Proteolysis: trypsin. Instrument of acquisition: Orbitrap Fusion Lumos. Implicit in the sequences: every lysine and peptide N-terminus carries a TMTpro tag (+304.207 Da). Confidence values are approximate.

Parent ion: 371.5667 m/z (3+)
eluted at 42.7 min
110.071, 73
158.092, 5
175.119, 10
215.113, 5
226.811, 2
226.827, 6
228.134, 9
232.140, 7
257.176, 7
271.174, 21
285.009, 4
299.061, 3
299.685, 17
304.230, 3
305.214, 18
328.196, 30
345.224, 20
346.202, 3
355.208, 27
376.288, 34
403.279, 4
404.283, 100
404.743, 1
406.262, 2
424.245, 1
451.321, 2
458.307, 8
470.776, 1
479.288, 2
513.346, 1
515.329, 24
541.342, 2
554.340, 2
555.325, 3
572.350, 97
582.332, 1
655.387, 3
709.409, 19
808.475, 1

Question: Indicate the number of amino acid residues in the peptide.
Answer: The peptide has 8 residues.

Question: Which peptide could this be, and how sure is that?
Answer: VHGGILGR
Probability correct: 0.99

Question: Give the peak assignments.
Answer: imm H = 110.07, y1-NH3 = 158.09, y1 = 175.12, y2-NH3 = 215.11, internal-GGI = 228.13, y2 = 232.14, b2^2 = 271.17, b3^2 = 299.69, cleaved tag = 305.21, b4^2 = 328.20, y3 = 345.22, y7^2 = 355.21, a1 = 376.29, b1 = 404.28, y4 = 458.31, a2 = 513.35, y5 = 515.33, b2 = 541.34, y6-NH3 = 555.33, y6 = 572.35, b4 = 655.39, y7 = 709.41

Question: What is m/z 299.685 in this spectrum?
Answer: The peak at m/z 299.685 is b3^2: the first 3 residues (VHG), charge 2+.

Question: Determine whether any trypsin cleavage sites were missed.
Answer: No site was missed.